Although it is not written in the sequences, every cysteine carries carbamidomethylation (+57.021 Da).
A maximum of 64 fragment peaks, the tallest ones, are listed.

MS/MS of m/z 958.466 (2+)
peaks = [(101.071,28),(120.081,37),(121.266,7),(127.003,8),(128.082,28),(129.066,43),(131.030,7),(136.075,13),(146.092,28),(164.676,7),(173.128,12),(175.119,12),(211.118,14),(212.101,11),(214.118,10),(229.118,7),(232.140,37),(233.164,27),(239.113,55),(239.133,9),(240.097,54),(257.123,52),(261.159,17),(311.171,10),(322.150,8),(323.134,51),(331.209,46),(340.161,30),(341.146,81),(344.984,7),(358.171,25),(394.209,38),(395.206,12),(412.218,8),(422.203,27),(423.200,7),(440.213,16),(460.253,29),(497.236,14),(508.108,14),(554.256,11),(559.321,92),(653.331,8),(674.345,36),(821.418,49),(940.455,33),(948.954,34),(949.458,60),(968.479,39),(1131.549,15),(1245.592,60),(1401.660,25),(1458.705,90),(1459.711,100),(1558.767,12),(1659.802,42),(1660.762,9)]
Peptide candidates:
  QQTVGGVNYFFDVEVGR picked at isotope +1 (about even, 50%)
Observed mass: 1914.917 Da (M+1 peak)
What each peak is: 101.071 a1; 120.081 Imm-F; 136.075 Imm-Y; 175.119 y1; 214.118 internal VN; 229.118 internal VE; 232.140 y2; 239.113 b2-H2O; 240.097 b2-NH3; 257.123 b2; 331.209 y3; 340.161 b3-H2O; 341.146 b3-NH3; 358.171 b3; 440.213 b4-NH3; 460.253 y4; 497.236 b5-NH3; 554.256 b6-NH3; 559.321 y5; 653.331 b7-NH3; 674.345 y6; 821.418 y7; 948.954 p-H2O²⁺; 949.458 p-NH3²⁺; 968.479 y8; 1131.549 y9; 1245.592 y10; 1401.660 y12; 1458.705 y13; 1459.711 y13 isotope

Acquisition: The study covers Mycobacterium tuberculosis and Homo sapiens. The sample: extract: FASP tryptic digest. Digestion: trypsin. Which instrument and fragmentation? Q Exactive and HCD.